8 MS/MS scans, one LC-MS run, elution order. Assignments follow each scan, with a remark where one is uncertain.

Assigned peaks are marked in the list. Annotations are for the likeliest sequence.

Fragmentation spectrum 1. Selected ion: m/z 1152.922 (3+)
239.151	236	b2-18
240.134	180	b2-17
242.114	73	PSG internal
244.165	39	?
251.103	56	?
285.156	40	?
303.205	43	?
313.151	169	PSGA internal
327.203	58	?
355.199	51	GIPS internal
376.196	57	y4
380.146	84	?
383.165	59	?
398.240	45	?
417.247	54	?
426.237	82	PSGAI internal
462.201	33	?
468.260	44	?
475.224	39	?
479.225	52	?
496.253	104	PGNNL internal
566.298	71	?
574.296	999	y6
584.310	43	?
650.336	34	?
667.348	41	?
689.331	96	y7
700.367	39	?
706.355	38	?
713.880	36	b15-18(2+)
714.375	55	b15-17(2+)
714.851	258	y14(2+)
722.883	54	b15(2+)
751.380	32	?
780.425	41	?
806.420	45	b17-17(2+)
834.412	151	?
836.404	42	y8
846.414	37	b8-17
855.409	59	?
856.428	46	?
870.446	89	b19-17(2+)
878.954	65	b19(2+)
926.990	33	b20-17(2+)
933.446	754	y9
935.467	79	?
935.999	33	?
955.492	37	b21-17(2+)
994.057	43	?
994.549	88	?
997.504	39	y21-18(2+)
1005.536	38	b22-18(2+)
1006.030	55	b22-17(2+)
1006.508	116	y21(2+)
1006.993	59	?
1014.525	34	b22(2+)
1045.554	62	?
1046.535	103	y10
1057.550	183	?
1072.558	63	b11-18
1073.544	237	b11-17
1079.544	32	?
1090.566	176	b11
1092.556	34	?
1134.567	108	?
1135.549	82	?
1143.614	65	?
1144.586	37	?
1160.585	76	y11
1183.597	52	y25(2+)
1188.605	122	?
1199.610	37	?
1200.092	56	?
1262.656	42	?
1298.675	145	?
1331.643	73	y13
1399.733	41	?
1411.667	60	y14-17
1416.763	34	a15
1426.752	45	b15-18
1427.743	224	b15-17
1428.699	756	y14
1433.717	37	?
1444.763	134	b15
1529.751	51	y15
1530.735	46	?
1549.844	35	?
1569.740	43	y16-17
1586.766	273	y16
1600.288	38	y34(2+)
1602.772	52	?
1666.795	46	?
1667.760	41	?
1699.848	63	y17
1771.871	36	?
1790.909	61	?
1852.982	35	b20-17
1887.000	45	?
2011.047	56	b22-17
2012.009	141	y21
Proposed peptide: QKPLGDSHGGIPSGLPSGAIGTPGNNLPFDPTGGSR as its M+1 isotope
Posterior probability: 90%
Elemental formula: C149H235N45O50 | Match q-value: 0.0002

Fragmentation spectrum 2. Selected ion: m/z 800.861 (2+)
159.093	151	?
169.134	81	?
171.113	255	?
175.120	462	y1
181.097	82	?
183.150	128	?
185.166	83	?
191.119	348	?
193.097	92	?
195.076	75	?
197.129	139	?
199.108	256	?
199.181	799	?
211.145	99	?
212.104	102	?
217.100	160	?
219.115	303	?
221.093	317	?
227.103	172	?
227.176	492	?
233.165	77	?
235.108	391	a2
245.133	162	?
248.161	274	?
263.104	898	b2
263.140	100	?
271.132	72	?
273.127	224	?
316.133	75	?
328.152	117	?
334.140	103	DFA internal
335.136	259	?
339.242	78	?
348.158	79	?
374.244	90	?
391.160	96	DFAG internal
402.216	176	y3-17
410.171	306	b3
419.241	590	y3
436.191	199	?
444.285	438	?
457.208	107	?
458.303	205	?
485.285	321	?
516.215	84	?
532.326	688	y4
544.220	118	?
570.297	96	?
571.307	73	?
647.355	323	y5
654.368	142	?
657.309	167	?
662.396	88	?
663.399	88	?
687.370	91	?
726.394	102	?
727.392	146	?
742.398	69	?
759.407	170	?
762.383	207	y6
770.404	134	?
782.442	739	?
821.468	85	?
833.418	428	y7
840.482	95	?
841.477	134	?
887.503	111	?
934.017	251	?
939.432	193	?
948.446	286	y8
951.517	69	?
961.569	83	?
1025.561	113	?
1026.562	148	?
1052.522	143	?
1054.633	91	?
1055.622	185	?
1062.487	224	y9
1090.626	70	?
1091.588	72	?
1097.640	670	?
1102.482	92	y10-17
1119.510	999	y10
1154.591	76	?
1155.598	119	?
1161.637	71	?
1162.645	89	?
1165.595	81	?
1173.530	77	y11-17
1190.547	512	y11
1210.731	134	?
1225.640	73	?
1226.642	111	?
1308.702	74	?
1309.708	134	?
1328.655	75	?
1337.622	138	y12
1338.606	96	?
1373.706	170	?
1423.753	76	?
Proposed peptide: FDFAGNDADDLPFR as its M+1 isotope
Posterior probability: 99%
Elemental formula: C72H98N18O24 | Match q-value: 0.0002

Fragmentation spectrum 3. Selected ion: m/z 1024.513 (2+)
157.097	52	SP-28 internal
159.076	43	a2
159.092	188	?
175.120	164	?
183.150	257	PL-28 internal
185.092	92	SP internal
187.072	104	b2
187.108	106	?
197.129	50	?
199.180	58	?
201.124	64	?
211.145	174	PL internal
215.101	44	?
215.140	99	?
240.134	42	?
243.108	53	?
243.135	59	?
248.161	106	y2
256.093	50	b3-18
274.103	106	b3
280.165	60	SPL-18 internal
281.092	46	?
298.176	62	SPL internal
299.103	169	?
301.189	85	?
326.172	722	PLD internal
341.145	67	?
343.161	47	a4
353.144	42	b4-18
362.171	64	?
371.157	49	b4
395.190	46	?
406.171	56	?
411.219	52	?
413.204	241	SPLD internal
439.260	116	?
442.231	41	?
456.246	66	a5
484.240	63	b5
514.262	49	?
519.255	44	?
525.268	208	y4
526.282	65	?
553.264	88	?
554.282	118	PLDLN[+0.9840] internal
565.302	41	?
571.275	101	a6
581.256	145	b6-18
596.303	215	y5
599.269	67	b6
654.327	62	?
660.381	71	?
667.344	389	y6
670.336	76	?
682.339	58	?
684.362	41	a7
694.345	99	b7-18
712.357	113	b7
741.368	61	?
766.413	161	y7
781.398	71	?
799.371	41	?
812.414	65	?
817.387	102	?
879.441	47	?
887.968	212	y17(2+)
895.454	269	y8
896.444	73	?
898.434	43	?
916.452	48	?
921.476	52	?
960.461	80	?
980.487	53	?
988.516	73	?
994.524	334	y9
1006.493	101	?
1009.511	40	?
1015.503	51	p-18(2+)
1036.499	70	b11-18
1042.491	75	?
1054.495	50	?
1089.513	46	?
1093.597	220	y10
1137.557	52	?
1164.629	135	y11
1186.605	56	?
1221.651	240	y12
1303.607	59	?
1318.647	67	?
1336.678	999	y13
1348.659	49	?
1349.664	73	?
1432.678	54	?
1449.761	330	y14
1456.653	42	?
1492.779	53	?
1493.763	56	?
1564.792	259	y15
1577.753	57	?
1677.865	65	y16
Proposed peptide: GESPLDLN[+0.9840]GAVVEVAANYTK
Posterior probability: 99%
Elemental formula: C89H142N22O33 | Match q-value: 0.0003

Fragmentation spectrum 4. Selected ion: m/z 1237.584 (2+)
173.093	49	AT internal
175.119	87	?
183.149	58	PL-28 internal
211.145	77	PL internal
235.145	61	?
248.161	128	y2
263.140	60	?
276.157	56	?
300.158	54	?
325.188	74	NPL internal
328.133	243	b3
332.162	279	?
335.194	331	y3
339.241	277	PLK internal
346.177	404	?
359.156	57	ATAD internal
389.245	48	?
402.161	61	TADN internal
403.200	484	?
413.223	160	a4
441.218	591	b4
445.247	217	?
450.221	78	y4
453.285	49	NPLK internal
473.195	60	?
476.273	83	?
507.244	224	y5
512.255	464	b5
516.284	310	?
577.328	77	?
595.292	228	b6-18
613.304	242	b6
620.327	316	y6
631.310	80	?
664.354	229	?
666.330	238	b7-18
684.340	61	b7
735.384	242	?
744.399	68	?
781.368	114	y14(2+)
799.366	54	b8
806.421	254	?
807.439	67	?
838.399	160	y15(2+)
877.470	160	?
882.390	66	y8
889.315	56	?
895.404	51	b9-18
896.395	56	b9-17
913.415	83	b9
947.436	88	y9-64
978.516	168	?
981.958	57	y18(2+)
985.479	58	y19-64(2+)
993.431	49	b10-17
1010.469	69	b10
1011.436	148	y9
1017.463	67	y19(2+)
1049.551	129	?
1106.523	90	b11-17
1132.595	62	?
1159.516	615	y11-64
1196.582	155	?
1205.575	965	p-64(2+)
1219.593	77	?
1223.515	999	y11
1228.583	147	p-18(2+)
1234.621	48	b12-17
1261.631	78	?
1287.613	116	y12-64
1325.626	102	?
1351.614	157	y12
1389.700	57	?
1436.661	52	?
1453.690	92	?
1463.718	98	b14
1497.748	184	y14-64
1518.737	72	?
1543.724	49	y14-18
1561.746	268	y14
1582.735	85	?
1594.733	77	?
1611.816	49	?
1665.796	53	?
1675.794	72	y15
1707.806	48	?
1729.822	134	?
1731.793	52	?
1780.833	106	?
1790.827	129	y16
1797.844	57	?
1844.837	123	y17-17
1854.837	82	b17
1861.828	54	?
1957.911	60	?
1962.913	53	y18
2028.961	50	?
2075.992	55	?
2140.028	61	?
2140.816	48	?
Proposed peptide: C[+39.9949]LALATADNPLKPDEM[+15.9949]DLGDSTK
Posterior probability: 40%

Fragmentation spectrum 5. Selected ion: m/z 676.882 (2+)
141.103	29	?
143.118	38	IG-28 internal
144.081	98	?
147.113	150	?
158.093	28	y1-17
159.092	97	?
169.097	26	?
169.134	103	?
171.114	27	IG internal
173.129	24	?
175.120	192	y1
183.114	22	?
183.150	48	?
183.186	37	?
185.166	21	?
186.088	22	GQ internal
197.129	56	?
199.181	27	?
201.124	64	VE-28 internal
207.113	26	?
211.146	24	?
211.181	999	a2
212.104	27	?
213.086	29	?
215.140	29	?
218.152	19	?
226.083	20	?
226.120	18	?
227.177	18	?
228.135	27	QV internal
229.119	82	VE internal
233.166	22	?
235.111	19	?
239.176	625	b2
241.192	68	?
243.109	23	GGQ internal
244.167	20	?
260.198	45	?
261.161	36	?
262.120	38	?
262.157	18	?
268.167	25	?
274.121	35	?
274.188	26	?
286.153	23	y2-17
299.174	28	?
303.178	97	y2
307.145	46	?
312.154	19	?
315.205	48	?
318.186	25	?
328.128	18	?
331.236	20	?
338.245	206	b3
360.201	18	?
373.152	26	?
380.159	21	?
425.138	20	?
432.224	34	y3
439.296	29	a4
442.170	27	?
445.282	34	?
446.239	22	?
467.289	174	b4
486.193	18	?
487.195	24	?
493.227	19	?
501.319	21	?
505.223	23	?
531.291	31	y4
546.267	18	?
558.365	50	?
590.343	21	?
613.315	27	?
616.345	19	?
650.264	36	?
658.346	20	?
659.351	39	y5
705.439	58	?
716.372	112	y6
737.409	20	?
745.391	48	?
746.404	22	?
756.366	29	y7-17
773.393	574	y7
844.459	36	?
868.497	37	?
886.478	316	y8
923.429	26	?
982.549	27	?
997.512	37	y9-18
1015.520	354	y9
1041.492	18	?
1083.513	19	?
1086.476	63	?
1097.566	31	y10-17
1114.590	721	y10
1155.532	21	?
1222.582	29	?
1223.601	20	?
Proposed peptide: [+26.0157]-VIVEIGGQVEQR
Posterior probability: 85%
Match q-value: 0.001

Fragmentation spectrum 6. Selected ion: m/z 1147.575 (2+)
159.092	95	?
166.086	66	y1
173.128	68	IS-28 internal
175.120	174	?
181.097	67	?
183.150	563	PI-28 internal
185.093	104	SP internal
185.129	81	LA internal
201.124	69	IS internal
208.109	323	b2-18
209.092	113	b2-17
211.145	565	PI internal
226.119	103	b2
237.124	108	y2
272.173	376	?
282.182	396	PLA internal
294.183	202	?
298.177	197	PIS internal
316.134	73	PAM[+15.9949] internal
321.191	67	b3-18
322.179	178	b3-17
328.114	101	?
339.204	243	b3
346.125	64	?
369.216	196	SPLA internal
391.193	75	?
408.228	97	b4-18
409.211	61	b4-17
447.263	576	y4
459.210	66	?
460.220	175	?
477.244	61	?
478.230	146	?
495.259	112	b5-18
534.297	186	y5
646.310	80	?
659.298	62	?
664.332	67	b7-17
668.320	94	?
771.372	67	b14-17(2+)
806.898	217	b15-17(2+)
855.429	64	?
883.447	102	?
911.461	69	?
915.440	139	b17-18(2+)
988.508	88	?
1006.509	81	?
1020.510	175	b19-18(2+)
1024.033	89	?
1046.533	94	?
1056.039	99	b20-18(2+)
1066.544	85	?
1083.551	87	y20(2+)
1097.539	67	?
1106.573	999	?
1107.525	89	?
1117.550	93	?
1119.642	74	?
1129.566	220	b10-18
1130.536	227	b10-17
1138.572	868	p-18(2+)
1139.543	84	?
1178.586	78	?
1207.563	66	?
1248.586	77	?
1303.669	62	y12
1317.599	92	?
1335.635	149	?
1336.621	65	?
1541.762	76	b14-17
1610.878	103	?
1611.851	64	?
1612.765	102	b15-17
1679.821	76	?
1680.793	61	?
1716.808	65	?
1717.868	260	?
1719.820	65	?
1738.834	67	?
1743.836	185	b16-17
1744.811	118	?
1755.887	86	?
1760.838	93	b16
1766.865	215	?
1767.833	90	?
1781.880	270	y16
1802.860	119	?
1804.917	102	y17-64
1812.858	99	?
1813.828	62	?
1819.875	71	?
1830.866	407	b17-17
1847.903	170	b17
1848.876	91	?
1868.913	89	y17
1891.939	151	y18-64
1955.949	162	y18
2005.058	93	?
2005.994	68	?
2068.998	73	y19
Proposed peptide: QPISSPAM[+15.9949]YRPSLNAMSPLAF
Posterior probability: 99%
Elemental formula: C102H160N26O30S2 | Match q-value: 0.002 | Specificity: one end was not made by the enzyme

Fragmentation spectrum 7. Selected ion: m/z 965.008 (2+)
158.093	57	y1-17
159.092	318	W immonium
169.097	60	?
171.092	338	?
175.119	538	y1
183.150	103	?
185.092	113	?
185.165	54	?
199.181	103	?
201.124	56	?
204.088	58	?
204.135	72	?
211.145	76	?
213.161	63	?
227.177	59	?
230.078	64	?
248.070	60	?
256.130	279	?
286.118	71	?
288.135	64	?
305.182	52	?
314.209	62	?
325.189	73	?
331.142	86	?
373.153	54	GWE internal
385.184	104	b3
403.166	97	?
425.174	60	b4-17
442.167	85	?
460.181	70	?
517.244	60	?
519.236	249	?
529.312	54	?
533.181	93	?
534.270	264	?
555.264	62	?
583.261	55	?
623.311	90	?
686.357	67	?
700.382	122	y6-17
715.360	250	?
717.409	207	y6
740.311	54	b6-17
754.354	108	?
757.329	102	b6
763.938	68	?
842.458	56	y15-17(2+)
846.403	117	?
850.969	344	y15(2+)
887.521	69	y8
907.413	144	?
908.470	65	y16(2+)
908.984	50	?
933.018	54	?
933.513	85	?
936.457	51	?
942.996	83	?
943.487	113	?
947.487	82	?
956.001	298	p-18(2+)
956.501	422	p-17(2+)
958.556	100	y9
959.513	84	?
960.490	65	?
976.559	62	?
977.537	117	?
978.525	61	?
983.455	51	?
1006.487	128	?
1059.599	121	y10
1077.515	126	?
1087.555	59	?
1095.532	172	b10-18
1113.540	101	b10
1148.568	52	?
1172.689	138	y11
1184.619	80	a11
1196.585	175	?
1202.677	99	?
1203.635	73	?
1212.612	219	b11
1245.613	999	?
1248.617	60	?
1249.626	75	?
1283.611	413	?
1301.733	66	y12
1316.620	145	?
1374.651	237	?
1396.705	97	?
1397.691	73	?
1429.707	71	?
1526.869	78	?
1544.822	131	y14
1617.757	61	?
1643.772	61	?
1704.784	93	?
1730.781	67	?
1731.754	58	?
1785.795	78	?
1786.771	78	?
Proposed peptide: [+42.0106]-ADRGWELTAAVPLANFR
Posterior probability: 85%
Elemental formula: C87H133N25O25 | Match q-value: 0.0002

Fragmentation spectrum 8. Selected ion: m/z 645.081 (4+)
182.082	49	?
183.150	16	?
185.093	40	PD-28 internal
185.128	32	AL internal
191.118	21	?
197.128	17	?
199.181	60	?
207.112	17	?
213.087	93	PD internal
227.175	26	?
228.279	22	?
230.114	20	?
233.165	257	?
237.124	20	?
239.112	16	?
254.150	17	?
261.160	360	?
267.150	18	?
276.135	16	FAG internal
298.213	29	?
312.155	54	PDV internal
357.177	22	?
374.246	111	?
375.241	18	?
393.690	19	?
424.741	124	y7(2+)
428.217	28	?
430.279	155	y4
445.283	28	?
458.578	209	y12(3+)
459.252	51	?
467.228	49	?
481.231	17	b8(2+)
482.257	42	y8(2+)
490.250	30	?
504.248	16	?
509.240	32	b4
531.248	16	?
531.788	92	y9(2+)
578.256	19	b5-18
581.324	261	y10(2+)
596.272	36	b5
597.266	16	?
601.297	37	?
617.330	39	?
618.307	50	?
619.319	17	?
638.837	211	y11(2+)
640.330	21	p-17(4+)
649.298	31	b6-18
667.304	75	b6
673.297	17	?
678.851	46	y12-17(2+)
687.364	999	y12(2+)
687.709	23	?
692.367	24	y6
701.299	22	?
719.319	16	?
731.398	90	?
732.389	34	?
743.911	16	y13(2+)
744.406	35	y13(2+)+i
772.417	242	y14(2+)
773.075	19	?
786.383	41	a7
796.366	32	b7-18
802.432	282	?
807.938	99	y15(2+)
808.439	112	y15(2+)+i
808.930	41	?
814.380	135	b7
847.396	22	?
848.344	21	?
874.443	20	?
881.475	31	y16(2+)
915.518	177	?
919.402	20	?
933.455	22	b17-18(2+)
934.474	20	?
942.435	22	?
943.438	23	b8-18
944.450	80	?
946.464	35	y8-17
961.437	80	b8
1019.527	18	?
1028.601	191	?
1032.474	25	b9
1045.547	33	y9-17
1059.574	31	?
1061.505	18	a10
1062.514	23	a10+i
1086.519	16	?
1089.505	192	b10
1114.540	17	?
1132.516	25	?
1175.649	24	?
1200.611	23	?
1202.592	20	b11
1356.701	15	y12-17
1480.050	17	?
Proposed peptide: LEEHSAFFAGLPDVVDRFDAALR as its M+2 isotope
Posterior probability: 99%
Elemental formula: C117H175N31O35 | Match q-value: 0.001

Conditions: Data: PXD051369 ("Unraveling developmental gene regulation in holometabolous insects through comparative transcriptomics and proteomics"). Sample organism: Bombyx mori. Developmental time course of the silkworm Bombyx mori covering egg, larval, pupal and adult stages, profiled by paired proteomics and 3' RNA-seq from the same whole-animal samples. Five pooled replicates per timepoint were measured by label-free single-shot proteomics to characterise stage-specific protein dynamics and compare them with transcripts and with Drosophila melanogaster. Enzyme used for proteolysis: trypsin. MS/MS on Orbitrap Exploris 480, fragmentation by HCD.